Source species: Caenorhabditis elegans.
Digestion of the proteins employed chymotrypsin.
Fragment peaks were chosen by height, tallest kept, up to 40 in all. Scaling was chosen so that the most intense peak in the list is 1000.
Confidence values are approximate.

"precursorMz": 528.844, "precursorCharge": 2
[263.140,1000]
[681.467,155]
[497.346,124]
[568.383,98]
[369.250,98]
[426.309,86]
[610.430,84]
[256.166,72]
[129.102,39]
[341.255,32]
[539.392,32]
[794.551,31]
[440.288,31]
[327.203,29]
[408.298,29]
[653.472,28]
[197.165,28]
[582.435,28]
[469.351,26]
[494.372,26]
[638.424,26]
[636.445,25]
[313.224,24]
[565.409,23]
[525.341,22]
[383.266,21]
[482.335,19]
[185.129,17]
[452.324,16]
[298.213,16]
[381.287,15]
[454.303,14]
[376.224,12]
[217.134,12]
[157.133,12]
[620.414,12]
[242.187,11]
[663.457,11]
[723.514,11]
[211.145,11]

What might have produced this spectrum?
ALKIAALIPF [high]

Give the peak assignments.
263.140 (y2), 376.224 (y3), 185.129 (b2), 313.224 (b3), 426.309 (b4), 497.346 (b5), 568.383 (b6), 681.467 (b7), 794.551 (b8), 408.298 (b4-18), 663.457 (b7-18), 157.133 (a2), 469.351 (a5), 653.472 (a7), 211.145 (internal IP), 242.187 (internal LK), 256.166 (internal IAA), 298.213 (internal ALI), 369.250 (internal IAAL)

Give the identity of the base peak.
m/z 263.140, ion y2, the last 2 residues (PF), charge 1+.

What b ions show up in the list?
b2, b3, b4, b5, b6, b7 and b8.

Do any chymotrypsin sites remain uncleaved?
2 missed: after L2 and L7.

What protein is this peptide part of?
Cytochrome c domain-containing protein (cyc-1, Q18853), residues 241 to 250.